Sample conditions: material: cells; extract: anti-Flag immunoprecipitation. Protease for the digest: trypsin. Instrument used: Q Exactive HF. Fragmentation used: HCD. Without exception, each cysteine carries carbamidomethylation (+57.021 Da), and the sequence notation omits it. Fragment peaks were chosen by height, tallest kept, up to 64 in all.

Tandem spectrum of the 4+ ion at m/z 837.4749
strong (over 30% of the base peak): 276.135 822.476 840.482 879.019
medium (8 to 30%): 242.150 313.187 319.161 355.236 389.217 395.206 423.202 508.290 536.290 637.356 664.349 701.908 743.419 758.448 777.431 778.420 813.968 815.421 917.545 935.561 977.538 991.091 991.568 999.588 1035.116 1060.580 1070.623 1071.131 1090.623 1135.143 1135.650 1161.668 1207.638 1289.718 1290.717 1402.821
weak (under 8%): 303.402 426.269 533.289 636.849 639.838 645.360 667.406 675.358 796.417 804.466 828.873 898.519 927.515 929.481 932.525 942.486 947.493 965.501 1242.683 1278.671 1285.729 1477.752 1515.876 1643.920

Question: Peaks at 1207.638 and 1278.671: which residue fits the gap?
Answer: gap=71.033; residue=alanine (A); residue mass=71.037

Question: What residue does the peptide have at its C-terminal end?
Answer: K = lysine.

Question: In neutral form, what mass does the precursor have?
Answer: The value is 3345.870 Da, the product of (m/z − 1.00728) and 4.

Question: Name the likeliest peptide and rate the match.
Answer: GFAFIQLSTIEAAQLLQILQALHPPLTIDGK - very high

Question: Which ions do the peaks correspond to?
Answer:
242.150 int IQ
276.135 b3
313.187 int AQL
319.161 y3
355.236 int IQL
389.217 int FIQ
395.206 a4
423.202 b4
426.269 int AQLL
508.290 a5
533.289 y5
536.290 b5
636.849 y12-NH3++
637.356 int PPLTID
645.360 y12++
664.349 b6
701.908 y13++
743.419 y7
758.448 y14++
777.431 b7
813.968 y15-NH3++
822.476 y15++
840.482 y8
879.019 y16++
935.561 y17++
947.493 b9-H2O
965.501 b9
977.538 y9
991.091 y18-NH3++
999.588 y18++
1035.116 y19++
1060.580 b10-H2O
1070.623 y20++
1071.131 y20++ iso1
1090.623 y10
1135.143 y21++
1135.650 y21++ iso1
1161.668 y11
1207.638 b11
1278.671 b12
1285.729 y24++
1289.718 y12
1290.717 y12 iso1
1402.821 y13
1477.752 b14
1515.876 y14
1643.920 y15

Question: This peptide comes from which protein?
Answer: Isoform 2 of RNA-binding protein 10 (RBM10, P98175-2), residues 344 to 374.